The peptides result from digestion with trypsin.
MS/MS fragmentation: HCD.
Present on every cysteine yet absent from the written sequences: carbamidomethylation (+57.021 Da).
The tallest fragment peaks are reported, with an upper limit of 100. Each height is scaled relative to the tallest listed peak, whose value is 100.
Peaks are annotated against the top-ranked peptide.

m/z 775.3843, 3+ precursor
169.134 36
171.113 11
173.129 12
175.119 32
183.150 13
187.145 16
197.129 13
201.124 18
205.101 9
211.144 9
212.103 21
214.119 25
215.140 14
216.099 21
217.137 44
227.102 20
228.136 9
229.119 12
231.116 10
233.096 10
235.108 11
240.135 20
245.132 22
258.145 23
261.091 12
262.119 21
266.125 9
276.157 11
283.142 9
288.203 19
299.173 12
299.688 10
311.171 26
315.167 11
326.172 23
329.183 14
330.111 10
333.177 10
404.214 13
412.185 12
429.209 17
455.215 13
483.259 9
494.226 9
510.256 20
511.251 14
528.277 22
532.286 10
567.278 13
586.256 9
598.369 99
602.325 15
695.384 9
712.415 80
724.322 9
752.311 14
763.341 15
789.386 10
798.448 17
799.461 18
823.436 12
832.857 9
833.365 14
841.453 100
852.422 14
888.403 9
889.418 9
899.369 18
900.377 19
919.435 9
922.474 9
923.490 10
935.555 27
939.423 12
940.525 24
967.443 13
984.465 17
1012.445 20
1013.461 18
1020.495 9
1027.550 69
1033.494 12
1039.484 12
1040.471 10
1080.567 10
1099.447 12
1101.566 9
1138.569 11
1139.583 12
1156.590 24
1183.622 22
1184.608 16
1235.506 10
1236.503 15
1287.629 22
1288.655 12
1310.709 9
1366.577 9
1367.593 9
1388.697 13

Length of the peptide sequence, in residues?
A total of 20 residues.

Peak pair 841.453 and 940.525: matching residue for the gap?
Here the gap is 99.072, a match for valine (V) with its residue mass of 99.068.

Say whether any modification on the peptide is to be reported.
No modification to report.

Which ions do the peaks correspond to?
y1 = 175.119, b2 = 214.119, y2 = 288.203, y5^2 = 299.688, internal PNV = 311.171, b3 = 315.167, b4-NH3 = 412.185, b4 = 429.209, b5-NH3 = 511.251, b5 = 528.277, y5 = 598.369, y6-NH3 = 695.384, y6 = 712.415, b7 = 789.386, y7-H2O = 823.436, y7 = 841.453, b8-NH3 = 919.435, y8-NH3 = 923.490, y8 = 940.525, b9-NH3 = 1020.495, y9 = 1027.550, y10-H2O = 1138.569, y10-NH3 = 1139.583, y10 = 1156.590, y11 = 1287.629, b12-NH3 = 1367.593, y12 = 1388.697

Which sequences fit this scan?
VNTNVFNFTMESVENPNVLR (confident)

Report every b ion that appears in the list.
b2, b3, b4, b5 and b7.

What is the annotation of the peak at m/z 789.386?
m/z 789.386 is assigned as b7, that is, the first 7 residues (VNTNVFN), charge 1+.

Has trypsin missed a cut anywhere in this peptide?
No.